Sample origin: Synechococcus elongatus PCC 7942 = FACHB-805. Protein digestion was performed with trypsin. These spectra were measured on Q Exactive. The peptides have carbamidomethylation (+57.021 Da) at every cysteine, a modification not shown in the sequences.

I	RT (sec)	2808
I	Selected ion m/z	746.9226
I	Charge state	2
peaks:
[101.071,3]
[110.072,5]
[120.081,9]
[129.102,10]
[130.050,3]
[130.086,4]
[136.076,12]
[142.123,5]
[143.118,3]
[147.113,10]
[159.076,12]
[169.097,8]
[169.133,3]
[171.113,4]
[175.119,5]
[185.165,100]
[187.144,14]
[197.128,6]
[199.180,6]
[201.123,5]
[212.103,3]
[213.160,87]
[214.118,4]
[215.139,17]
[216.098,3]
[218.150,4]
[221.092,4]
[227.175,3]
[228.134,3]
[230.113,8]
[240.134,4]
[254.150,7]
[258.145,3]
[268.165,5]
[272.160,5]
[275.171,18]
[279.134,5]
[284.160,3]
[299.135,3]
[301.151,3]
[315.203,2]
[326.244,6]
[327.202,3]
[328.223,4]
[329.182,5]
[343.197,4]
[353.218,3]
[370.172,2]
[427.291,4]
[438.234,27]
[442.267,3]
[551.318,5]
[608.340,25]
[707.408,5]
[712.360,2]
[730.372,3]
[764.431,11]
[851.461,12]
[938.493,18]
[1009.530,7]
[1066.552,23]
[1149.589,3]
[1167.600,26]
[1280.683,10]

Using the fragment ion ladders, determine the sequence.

Precursor: m/z 746.9226; charge: 2+; neutral mass: 1491.831 Da.

y series, C-terminal end first, starting from the mass of water plus a proton (19.018):
y1 147.113: +128.095 = K
y2 218.150: +71.037 = A
y3 275.171: +57.021 = G
y4 438.234: +163.063 = Y
y5 551.318: +113.084 = L/I
y6 608.340: +57.022 = G
y7 707.408: +99.068 = V
y8 764.431: +57.023 = G
y9 851.461: +87.030 = S
y10 938.493: +87.032 = S
y11 1009.530: +71.037 = A
y12 1066.552: +57.022 = G
y13 1167.600: +101.048 = T
y14 1280.683: +113.083 = L/I
From the last y ion up to MH+: 212.15 = maybe L/I + V; order not shown

b series, N-terminal end first, starting from the mass of a proton (1.007):
b2 213.160: +212.153 = maybe L/I + V; order not shown
b3 326.244: +113.084 = L/I
b4 427.291: +101.047 = T

These singly charged ions give only part of the sequence: [212.153 Da]LTGASSGVGLYGAK. Read L as L or I.

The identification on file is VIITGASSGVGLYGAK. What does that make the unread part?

Gap 212.153 -> VI (212.152)
Total: 1491.830 Da calculated, 1491.831 Da from the precursor.

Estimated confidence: confident, 99%
Interpreted peaks: {"147.113": "y(1) +K", "218.150": "y(2) +A", "275.171": "y(3) +G", "438.234": "y(4) +Y", "551.318": "y(5) +L", "608.340": "y(6) +G", "707.408": "y(7) +V", "764.431": "y(8) +G", "851.461": "y(9) +S", "938.493": "y(10) +S", "1009.530": "y(11) +A", "1066.552": "y(12) +G", "1167.600": "y(13) +T", "1280.683": "y(14) +I", "213.160": "b(2) +VI", "326.244": "b(3) +I", "427.291": "b(4) +T", "129.102": "y(1)-H2O", "130.086": "y(1)-NH3", "201.123": "y(2)-NH3", "258.145": "y(3)-NH3", "1149.589": "y(13)-H2O", "185.165": "a(2)", "143.118": "int GL-CO", "159.076": "int TG", "171.113": "int GL", "187.144": "int IT-CO", "197.128": "int IT-H2O", "199.180": "int II-CO", "212.103": "int TGA-H2O", "214.118": "int GVG", "215.139": "int IT", "216.098": "int GAS", "221.092": "int YG", "227.175": "int II", "230.113": "int TGA", "254.150": "int ITG-H2O", "272.160": "int ITG", "301.151": "int SGVG", "327.202": "int GVGL", "328.223": "int IIT", "343.197": "int ITGA", "136.076": "imm. Y"}